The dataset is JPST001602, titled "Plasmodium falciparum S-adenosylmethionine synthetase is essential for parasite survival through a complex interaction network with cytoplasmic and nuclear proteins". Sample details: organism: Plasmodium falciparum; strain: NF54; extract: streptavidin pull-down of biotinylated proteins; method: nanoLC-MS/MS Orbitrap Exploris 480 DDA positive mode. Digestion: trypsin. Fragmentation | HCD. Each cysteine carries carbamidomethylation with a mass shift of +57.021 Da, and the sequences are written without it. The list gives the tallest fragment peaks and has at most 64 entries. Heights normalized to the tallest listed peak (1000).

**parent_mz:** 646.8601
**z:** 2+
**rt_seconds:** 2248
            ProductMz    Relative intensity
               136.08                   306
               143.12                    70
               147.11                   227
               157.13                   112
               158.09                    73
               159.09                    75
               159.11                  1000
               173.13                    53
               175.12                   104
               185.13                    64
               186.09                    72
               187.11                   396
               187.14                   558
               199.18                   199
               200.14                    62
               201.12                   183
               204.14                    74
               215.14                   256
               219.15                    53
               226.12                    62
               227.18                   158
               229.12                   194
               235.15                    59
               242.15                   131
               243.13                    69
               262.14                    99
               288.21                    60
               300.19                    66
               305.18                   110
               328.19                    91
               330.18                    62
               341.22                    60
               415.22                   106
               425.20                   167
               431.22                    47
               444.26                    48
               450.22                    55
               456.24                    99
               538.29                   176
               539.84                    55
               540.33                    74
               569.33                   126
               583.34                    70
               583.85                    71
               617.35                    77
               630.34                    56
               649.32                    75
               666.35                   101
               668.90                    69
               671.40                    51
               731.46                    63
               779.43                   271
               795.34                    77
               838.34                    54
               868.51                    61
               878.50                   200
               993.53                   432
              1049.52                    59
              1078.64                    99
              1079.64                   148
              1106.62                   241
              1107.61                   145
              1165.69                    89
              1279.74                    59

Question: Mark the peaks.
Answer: imm Y at 136.08 | y1 at 147.11 | a2 at 159.11 | b2 at 187.11 | int. ID-28 at 201.12 | int. ID at 229.12 | int. LQ at 242.15 | y2 at 262.14 | b3 at 300.19 | int. VID at 328.19 | int. VLQ at 341.22 | b4 at 415.22 | y3 at 425.20 | int. DVLQ at 456.24 | y4 at 538.29 | y5-17 at 649.32 | y5 at 666.35 | y6 at 779.43 | b8 at 868.51 | y7 at 878.50 | y8 at 993.53 | y9 at 1106.62

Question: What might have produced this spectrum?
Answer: {"SVIDVLQLYDK": "99%"}

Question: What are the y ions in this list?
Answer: y1, y2, y3, y4, y5, y6, y7, y8 and y9.

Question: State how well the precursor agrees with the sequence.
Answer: Computed m/z 646.8585, giving +2.5 ppm error.

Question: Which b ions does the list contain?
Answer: b2, b3, b4 and b8.